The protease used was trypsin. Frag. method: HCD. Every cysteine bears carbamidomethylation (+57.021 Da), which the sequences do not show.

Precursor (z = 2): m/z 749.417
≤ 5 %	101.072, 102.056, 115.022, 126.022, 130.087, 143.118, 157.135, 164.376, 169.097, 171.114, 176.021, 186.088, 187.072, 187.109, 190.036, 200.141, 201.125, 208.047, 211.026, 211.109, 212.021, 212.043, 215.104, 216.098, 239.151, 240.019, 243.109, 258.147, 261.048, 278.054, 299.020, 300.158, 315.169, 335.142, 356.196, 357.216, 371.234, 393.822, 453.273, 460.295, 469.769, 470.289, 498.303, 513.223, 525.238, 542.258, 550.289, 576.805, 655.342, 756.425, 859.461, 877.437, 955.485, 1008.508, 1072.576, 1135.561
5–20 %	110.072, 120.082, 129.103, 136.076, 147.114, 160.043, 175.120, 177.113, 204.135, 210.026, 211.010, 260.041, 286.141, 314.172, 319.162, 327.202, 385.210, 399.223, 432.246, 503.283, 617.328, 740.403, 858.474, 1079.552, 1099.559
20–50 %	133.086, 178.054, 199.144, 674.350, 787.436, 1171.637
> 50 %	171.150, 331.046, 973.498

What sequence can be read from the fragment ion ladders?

The precursor has m/z 749.417 and charge 2+, which gives a neutral mass of 1496.819 Da.

Start at 19.018 (water plus a proton) and follow the y series from the C-terminus:
y1 147.114: +128.096 = K
y2 204.135: +57.021 = G
y3 319.162: +115.027 = D
y4 432.246: +113.084 = L/I
y5 503.283: +71.037 = A
y6 617.328: +114.045 = N
y7 674.350: +57.022 = G
y8 787.436: +113.086 = L/I
y9 858.474: +71.038 = A
y10 973.498: +115.024 = D
y11 1072.576: +99.078 = V
y12 1171.637: +99.061 = V
The whole peptide (MH+) lies 326.19 above the last y ion, matching unidentified residues

So far the sequence reads [gap 326.19]VVDALGNALDGK, with masses in place of the unread parts. Leu and Ile weigh the same, so both are written L.

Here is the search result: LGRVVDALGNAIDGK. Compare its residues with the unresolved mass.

The gap of 326.19 is LGR, calculated 326.207.
Its calculated mass is 1496.831 Da, and the precursor gives 1496.819.

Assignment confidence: highly likely, 90%
Peak labels: 147.114 y1 +K, 204.135 y2 +G, 319.162 y3 +D, 432.246 y4 +I, 503.283 y5 +A, 617.328 y6 +N, 674.350 y7 +G, 787.436 y8 +L, 858.474 y9 +A, 973.498 y10 +D, 1072.576 y11 +V, 1171.637 y12 +V, 171.114 b2 +LG, 129.103 y1-H2O, 130.087 y1-NH3, 187.109 y2-NH3, 955.485 y10-H2O, 143.118 a2, 243.109 int. GNA, 286.141 int. VDA, 300.158 int. DAL, 314.172 int. VVD, 356.196 int. ALGN, 385.210 int. VVDA, 399.223 int. VDAL